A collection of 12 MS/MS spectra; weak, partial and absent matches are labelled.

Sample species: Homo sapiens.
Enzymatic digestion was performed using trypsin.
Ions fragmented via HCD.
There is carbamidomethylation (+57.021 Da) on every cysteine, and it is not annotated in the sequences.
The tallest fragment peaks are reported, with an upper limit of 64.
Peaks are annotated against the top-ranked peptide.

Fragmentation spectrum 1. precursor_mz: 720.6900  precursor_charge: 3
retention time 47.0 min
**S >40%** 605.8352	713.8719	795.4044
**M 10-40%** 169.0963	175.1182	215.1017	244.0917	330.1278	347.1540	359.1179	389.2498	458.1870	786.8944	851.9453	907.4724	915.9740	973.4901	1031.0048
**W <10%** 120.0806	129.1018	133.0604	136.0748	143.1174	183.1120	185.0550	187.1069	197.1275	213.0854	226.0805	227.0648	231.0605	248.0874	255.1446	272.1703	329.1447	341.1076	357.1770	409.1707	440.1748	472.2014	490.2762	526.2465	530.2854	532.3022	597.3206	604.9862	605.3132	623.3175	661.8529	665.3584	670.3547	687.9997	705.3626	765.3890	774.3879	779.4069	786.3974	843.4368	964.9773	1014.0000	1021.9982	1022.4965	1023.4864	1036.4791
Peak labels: y1 +R 175.1182, y3 +TL 389.2498, y5 +FE 665.3584, y6 +N 779.4069, y8(2+) +RK 532.3022, y9(2+) +F 605.8352, y10(2+) +E 670.3547, y11(2+) +S 713.8719, y12(2+) +Y 795.4044, y13(2+) +I 851.9453, y14(2+) +Q 915.9740, y15(2+) +D 973.4901, y16(2+) +D 1031.0048, b2 +VD 215.1017, b3 +D 330.1278, b4 +Q 458.1870, y9-17(2+) 597.3206, y11-17(2+) 705.3626, y12-18(2+) 786.3974, y12-17(2+) 786.8944, y13-17(2+) 843.4368, y15-17(2+) 964.9773, y16-18(2+) 1021.9982, y16-17(2+) 1022.4965, b4-18 440.1748, a2 187.1069, int. DD 231.0605, int. DQ 244.0917, int. DQI 357.1770, int. DDQ 359.1179, int. DDQI 472.2014, imm. F 120.0806, imm. Y 136.0748
Proposed peptide: VDDQIYSEFRKNFETLR
Probability correct: 0.99
Alternative assignments: n/a
Modifications: none; Monoisotopic mass: 2159.0647 Da; Precursor error: -7.7 ppm; Matched intensity: 79%; Backbone bonds with an ion: 13 of 16; Species: Homo sapiens; Neutral mass: 2159.048 Da

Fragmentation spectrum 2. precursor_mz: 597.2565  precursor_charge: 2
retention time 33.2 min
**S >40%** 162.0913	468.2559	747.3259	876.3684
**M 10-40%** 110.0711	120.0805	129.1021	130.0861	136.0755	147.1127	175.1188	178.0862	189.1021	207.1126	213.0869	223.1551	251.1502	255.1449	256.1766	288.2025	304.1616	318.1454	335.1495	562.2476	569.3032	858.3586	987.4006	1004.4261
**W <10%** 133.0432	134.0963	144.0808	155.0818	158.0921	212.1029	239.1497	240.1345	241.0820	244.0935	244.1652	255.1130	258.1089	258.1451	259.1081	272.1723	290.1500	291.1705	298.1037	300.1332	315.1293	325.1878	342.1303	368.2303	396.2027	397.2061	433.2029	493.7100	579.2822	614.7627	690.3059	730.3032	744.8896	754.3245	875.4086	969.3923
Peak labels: y1 +R 175.1188, y2 +E 304.1616, y3 +E 433.2029, y4 +E 562.2476, y5 +Q 690.3059, y6 +G 747.3259, y7 +E 876.3684, y8 +Q 1004.4261, b2 +[Acetyl]-FQ 318.1454, y1-17 158.0921, y6-17 730.3032, y7-18 858.3586, y8-17 987.4006, y8-18(2+) 493.7100, b2-18 300.1332, a1 162.0913, a2 290.1500, int. QE 258.1089, int. QEG 315.1293, imm. F 120.0805
Proposed peptide: [Acetyl]-FQEGQEEER
Probability correct: 0.99
Alternative assignments: n/a
Modifications: acetylation on the N-terminus; Monoisotopic mass: 1192.4996 Da; Precursor error: -1.0 ppm; Matched intensity: 47%; Backbone bonds with an ion: 8 of 8; Species: Homo sapiens; Neutral mass: 1192.498 Da

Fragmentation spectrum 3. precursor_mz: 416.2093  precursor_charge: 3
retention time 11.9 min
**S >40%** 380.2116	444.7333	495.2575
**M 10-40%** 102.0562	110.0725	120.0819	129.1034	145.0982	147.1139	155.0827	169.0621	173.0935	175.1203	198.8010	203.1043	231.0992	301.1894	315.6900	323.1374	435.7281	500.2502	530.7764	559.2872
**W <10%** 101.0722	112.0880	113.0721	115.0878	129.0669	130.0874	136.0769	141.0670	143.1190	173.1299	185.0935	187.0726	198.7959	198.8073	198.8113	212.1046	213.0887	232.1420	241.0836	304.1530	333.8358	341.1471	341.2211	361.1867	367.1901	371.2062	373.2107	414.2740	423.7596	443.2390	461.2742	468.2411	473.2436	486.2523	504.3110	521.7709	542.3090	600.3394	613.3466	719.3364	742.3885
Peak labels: y1 +R 175.1203, y5(2+) 315.6900, y6(2+) +E 380.2116, y7(2+) +E 444.7333, y8(2+) +T 495.2575, y9(2+) +A 530.7764, y10(2+) +G 559.2872, b2 +EG 187.0726, y3-17 443.2390, y4-17 542.3090, y5-17 613.3466, y6-17 742.3885, y6-18(2+) 371.2062, y7-18(2+) 435.7281, y8-18(2+) 486.2523, y9-18(2+) 521.7709, b2-18 169.0621, b4-18 341.1471, a1 102.0562, int. GA-28 101.0722, int. GA 129.0669, int. AT-28 145.0982, int. AT-18 155.0827, int. AT 173.0935, int. TE-28 203.1043, int. TE-18 213.0887, int. TE 231.0992, imm. R-17 112.0880
Proposed peptide: EGATEEAVRER
Probability correct: 0.99
Alternative assignments: n/a
Modifications: none; Monoisotopic mass: 1245.5949 Da; Precursor error: +8.9 ppm; Matched intensity: 66%; Backbone bonds with an ion: 7 of 10; Species: Homo sapiens; Neutral mass: 1245.606 Da

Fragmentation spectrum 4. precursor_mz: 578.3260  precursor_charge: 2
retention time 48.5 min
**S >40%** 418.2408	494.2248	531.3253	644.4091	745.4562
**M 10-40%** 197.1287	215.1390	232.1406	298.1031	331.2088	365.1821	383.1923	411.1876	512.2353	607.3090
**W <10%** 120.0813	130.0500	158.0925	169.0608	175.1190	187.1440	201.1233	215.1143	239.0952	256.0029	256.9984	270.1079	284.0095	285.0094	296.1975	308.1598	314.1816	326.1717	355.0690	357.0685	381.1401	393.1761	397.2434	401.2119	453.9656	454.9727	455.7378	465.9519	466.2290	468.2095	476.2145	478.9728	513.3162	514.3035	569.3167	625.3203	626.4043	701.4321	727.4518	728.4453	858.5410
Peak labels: y1 +R 175.1190, y2 +G 232.1406, y3 +V 331.2088, y4 +S 418.2408, y5 +L 531.3253, y6 +I 644.4091, y7 +T 745.4562, y8 +I 858.5410, b2 +[Gln->pyro-Glu]-QG 169.0608, b3 +E 298.1031, b4 +I 411.1876, b5 +T 512.2353, b6 +I 625.3203, y1-17 158.0925, y2-17 215.1143, y3-17 314.1816, y4-17 401.2119, y5-18 513.3162, y5-17 514.3035, y6-18 626.4043, y7-18 727.4518, b4-18 393.1761, b5-18 494.2248, b6-18 607.3090, a3 270.1079, a4 383.1923, precursor-18(2+) 569.3167, int. IT-28 187.1440, int. IT-18 197.1287, int. LS 201.1233, int. IT 215.1390
Proposed peptide: [Gln->pyro-Glu]-QGEITILSVGR
Probability correct: 0.99
Alternative assignments: n/a
Modifications: cyclisation to pyroglutamate on the N-terminus; Monoisotopic mass: 1154.6295 Da; Precursor error: +6.8 ppm; Matched intensity: 90%; Backbone bonds with an ion: 9 of 10; Species: Homo sapiens; Neutral mass: 1154.637 Da

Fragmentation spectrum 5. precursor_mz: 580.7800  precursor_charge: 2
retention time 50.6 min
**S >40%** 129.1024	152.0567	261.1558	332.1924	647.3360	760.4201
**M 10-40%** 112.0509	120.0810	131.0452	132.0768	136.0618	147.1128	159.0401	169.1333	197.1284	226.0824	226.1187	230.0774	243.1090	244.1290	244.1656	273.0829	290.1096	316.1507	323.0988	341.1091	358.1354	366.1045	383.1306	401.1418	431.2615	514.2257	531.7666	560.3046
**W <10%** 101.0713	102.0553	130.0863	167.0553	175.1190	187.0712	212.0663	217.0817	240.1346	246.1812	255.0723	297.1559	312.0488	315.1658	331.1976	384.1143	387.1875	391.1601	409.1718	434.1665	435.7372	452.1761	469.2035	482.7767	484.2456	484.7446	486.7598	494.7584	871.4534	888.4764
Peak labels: y1 +K 147.1128, y2 +N 261.1558, y3 +A 332.1924, y4 +V 431.2615, y5 +E 560.3046, y6 +S 647.3360, y7 +L 760.4201, y8 +Q 888.4764, b1 +[Carbamyl]-D 159.0401, b2 +N 273.0829, b3 +Q 401.1418, b4 +L 514.2257, y1-18 129.1024, y1-17 130.0863, y2-17 244.1290, y3-17 315.1658, y8-17 871.4534, y8-18(2+) 435.7372, b2-18 255.0723, b3-18 383.1306, b3-17 384.1143, a1 131.0452, int. SE 217.0817, int. NQ 243.1090, int. SEV 316.1507, int. SEVA 387.1875, imm. Q 101.0713, imm. E 102.0553
Proposed peptide: [Carbamyl]-DNQLSEVANK
Probability correct: 0.99
Alternative assignments: n/a
Modifications: carbamylation on the N-terminus; Monoisotopic mass: 1159.5469 Da; Precursor error: -1.3 ppm; Matched intensity: 58%; Backbone bonds with an ion: 9 of 9; Species: Homo sapiens; Neutral mass: 1159.545 Da

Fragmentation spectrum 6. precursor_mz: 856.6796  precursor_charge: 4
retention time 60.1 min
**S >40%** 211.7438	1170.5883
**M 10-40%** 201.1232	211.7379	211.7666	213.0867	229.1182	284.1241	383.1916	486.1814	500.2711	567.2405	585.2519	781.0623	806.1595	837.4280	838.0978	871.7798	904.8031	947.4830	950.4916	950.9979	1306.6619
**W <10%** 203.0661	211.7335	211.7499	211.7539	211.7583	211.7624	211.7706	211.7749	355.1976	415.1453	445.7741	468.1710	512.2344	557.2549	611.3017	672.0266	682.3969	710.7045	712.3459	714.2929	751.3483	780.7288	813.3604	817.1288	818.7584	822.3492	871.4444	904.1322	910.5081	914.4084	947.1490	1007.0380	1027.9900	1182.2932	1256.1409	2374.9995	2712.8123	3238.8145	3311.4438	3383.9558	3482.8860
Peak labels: y5 682.3969, y7 +DI 910.5081, y15(2+) 950.4916, y16(2+) +I 1007.0380, y19(2+) +PDD 1170.5883, y19(3+) 780.7288, y21(3+) +GL 837.4280, y23(3+) +VT 904.1322, y24(3+) +E 947.1490, y28(4+) 806.1595, b2 +DS 203.0661, b4 +PD 415.1453, b5 +A 486.1814, b6 +V 585.2519, b7 +E 714.2929, b8 +V 813.3604, b9 +T 914.4084, b5-18 468.1710, b6-18 567.2405, a6 557.2549, int. PDA 284.1241, int. PDAV 383.1916, int. PDAVE 512.2344, int. PDAVEV 611.3017, y24(3+) iso1 947.4830, y15(2+) iso1 950.9979
Proposed peptide: DSPDAVEVTGLPDDIPFRNPNTYDIHRLEK
Probability correct: 0.90
Alternative assignments: n/a
Modifications: none; Monoisotopic mass: 3422.6743 Da; Precursor error: +4.4 ppm; Matched intensity: 46%; Backbone bonds with an ion: 12 of 29; Species: Homo sapiens; Neutral mass: 3422.689 Da

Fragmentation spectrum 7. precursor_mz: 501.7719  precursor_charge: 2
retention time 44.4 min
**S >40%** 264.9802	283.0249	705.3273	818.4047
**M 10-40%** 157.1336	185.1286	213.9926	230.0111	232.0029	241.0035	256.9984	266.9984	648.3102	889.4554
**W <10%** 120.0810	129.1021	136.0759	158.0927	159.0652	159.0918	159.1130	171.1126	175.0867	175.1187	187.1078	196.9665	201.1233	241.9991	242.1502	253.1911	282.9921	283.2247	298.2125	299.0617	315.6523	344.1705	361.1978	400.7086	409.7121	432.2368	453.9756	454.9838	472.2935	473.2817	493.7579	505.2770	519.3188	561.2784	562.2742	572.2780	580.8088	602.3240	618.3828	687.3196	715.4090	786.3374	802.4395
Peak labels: y1 +R 175.1187, y2 +W 361.1978, y3 +A 432.2368, y4 +E 561.2784, y5 +S 648.3102, y6 +G 705.3273, y7(2+) +L 409.7121, y8 +A 889.4554, b2 +LA 185.1286, b3 +L 298.2125, y1-17 158.0927, y2-17 344.1705, y5-18(2+) 315.6523, y6-18 687.3196, y7-18(2+) 400.7086, a2 157.1336, int. ALG 242.1502, imm. W 159.0918
Proposed peptide: LALGSEAWR
Probability correct: 0.99
Alternative assignments: n/a
Modifications: none; Monoisotopic mass: 1001.5294 Da; Precursor error: -0.2 ppm; Matched intensity: 29%; Backbone bonds with an ion: 8 of 8; Species: Homo sapiens; Neutral mass: 1001.529 Da

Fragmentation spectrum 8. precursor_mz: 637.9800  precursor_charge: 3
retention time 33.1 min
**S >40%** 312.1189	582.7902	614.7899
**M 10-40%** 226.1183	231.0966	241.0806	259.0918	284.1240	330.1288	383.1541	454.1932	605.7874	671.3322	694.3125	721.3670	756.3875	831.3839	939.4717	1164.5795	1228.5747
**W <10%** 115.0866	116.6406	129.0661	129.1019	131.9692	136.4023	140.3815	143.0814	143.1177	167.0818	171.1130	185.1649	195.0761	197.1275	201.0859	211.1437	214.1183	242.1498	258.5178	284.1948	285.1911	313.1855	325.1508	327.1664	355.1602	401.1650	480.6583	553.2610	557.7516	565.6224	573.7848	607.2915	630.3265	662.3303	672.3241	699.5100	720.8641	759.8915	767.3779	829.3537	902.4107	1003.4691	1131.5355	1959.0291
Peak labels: y5 607.2915, y6 +S 694.3125, y7 +H 831.3839, y8 +A 902.4107, y9 +T 1003.4691, y10 +Q 1131.5355, y11 +P 1228.5747, y11(2+) 614.7899, y12(2+) +L 671.3322, y13(2+) +V 720.8641, y14(2+) +A 756.3875, b2 +EE 259.0918, b3 +A 330.1288, b4 +A 401.1650, y7-64 767.3779, y10-17(2+) 557.7516, y11-64 1164.5795, y11-64(2+) 582.7902, y11-18(2+) 605.7874, y12-18(2+) 662.3303, b2-18 241.0806, b3-18 312.1189, b4-18 383.1541, b5-18 454.1932, b6-18 553.2610, a2 231.0966, int. AA-28 115.0866, int. AA 143.0814, int. AV-28 143.1177, int. AV 171.1130, int. EA 201.0859, int. LP 211.1437, int. AAA 214.1183, int. PQ 226.1183, int. AAV 242.1498, int. AVL 284.1948, int. AAAV 313.1855, int. PQT 327.1664
Proposed peptide: EEAAAVLPQTAHSTSPM[Oxidation]R
Probability correct: 0.99
Alternative assignments: n/a
Modifications: oxidation on M17; Monoisotopic mass: 1910.9156 Da; Precursor error: +1.3 ppm; Matched intensity: 84%; Backbone bonds with an ion: 12 of 17; Species: Homo sapiens; Neutral mass: 1910.918 Da

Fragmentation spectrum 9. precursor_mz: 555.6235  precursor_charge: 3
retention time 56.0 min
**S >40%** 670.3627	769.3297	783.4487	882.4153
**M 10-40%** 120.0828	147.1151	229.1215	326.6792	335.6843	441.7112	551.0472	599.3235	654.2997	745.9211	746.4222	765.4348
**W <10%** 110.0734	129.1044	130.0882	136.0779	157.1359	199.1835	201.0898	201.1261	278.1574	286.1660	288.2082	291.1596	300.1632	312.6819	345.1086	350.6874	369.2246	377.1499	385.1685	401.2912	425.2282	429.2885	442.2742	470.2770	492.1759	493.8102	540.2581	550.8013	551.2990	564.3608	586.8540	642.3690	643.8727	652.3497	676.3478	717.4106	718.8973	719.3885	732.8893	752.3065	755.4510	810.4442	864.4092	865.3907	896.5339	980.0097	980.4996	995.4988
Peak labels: y1 +K 147.1151, y2 +M 278.1574, y3 +F 425.2282, y4 +D 540.2581, y5 +N 654.2997, y6 +D 769.3297, y6(2+) 385.1685, y7 +L 882.4153, y7(2+) 441.7112, y8 +I 995.4988, b2 +DL 229.1215, y1-18 129.1044, y1-17 130.0882, y6-17 752.3065, y7-18 864.4092, y7-17 865.3907, a2 201.1261, int. EA 201.0898, int. DND 345.1086, int. NDF 377.1499, int. IKEA 442.2742, int. DNDF 492.1759, imm. F 120.0828
Proposed peptide: DLIKEAILDNDFMK
Probability correct: 0.99
Alternative assignments: n/a
Modifications: none; Monoisotopic mass: 1663.8491 Da; Precursor error: -0.3 ppm; Matched intensity: 44%; Backbone bonds with an ion: 9 of 13; Species: Homo sapiens; Neutral mass: 1663.849 Da

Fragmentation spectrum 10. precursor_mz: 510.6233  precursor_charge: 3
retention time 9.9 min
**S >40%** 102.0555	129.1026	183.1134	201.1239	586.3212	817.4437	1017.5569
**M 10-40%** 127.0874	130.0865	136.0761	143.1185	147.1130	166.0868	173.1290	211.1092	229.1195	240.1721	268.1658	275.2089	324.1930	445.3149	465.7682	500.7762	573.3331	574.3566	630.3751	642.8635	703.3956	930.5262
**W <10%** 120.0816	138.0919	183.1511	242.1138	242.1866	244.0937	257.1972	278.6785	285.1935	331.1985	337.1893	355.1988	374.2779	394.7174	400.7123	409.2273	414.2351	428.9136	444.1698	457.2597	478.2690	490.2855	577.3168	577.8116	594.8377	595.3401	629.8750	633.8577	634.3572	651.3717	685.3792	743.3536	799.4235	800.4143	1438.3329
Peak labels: y1 +K 147.1130, y2 +K 275.2089, y3 +V 374.2779, y4 +A 445.3149, y5 +E 574.3566, y6 +E 703.3956, y7 +N 817.4437, y7(2+) 409.2273, y8 +L 930.5262, y8(2+) 465.7682, y9 +S 1017.5569, y10(2+) +K[Carbamyl] 594.8377, y11(2+) +L 651.3717, b2 +EV 229.1195, b7(2+) 414.2351, y1-18 129.1026, y1-17 130.0865, y2-18 257.1972, y5-18(2+) 278.6785, y7-18 799.4235, y7-17 800.4143, y7-17(2+) 400.7123, y8-17(2+) 457.2597, y9-17(2+) 500.7762, y10-17(2+) 586.3212, y11-17(2+) 642.8635, b2-18 211.1092, b3-18 324.1930, a1 102.0555, a2 201.1239, int. NE 244.0937, int. LK[Carbamyl] 285.1935, y10(2+) iso1 595.3401
Proposed peptide: EVLK[Carbamyl]SLNEEAVKK
Probability correct: 0.80
Alternative assignments: [Carbamyl]-EVLKSLNEEAVKK, probability 0.20
The peaks do not settle the modification site.
Species: Homo sapiens; Neutral mass: 1528.848 Da

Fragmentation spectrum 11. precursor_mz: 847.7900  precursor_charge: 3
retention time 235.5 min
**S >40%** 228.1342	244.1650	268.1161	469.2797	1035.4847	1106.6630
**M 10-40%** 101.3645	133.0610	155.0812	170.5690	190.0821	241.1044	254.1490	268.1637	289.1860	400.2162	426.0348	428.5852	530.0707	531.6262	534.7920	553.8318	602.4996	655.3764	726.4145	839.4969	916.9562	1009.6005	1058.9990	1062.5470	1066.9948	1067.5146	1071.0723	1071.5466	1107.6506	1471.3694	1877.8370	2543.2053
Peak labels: y2 +PK 244.1650, y4 +PQ 469.2797, y6 +SV 655.3764, y7 +A 726.4145, y8 +L 839.4969, y10 +GL 1009.6005, y11 +P 1106.6630, y11(2+) 553.8318, y22(2+) 1071.0723, b4 400.2162, y22-17(2+) 1062.5470, b2-18 155.0812, b3-18 254.1490, int. VQ 228.1342, int. PGL 268.1637
Proposed peptide: ATVQPPPQAAGSSNQPGLLASVPQPK at M+1
Probability correct: 0.90
Alternative assignments: n/a
Modifications: none; Monoisotopic mass: 2539.3395 Da; Matched intensity: 50%; Backbone bonds with an ion: 8 of 25; Species: Homo sapiens; Neutral mass: 2540.348 Da (M+1 peak)

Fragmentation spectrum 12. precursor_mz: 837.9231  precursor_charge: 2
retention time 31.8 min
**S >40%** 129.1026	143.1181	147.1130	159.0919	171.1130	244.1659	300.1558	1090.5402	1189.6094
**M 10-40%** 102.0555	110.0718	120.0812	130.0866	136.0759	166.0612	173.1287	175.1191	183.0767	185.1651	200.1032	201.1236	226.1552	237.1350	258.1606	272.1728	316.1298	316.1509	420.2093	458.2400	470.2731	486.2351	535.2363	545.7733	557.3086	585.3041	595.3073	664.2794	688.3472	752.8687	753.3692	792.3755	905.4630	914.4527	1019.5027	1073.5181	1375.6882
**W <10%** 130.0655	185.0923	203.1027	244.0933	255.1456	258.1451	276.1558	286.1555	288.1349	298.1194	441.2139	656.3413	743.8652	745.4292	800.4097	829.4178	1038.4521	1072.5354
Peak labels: y1 +K 147.1130, y2 +E 276.1558, y4 +GS 420.2093, y5 +D 535.2363, y6 +Q[Deamidated] 664.2794, y7 +K 792.3755, y8 +I 905.4630, y9 +N 1019.5027, y10 +A 1090.5402, y10(2+) 545.7733, y11 +V 1189.6094, y11(2+) 595.3073, y12 +W 1375.6882, y12(2+) 688.3472, y13(2+) +E 752.8687, b2 +GL 171.1130, b3 +E 300.1558, b4 +W 486.2351, b5 +V 585.3041, b6 +A 656.3413, y1-18 129.1026, y1-17 130.0866, y2-18 258.1451, y10-18 1072.5354, y10-17 1073.5181, y13-18(2+) 743.8652, y14-18(2+) 800.4097, a2 143.1181, a4 458.2400, a5 557.3086, int. WV-28 258.1606, int. WV 286.1555, int. EW-28 288.1349, int. EW-18 298.1194, int. EW 316.1298, imm. E 102.0555, imm. W 159.0919, y13(2+) iso1 753.3692
Proposed peptide: GLEWVANIKQ[Deamidated]DGSEK
Probability correct: 0.99
Alternative assignments: n/a
Modifications: deamidation on Q10; Monoisotopic mass: 1673.8261 Da; Precursor error: +3.3 ppm; Matched intensity: 70%; Backbone bonds with an ion: 12 of 14; Species: Homo sapiens; Neutral mass: 1673.832 Da